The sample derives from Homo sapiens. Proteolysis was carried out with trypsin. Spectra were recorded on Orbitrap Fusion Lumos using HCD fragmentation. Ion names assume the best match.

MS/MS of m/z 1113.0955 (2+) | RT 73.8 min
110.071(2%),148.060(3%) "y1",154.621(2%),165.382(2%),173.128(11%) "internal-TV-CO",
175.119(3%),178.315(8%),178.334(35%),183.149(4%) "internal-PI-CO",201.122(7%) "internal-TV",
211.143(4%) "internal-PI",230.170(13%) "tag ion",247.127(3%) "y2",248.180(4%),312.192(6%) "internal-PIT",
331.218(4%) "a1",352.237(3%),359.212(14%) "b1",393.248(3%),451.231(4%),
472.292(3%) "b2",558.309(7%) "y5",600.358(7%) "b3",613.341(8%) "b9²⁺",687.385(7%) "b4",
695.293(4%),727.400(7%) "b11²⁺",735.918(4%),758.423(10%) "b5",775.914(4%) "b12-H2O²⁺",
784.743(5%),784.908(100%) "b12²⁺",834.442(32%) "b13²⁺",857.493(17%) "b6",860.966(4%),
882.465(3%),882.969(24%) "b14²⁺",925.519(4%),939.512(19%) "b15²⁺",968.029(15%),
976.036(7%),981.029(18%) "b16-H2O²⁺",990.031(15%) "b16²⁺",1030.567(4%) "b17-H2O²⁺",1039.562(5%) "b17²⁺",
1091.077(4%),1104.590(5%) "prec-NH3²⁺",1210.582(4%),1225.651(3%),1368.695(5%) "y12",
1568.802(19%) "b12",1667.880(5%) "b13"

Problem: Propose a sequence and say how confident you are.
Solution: [TMT6plex]-ELQSAVPRDVEDVPITVE 0.99

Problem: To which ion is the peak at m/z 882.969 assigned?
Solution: The signal at m/z 882.969 is annotated b14²⁺: the first 14 residues (ELQSAVPRDVEDVP), charge 2+.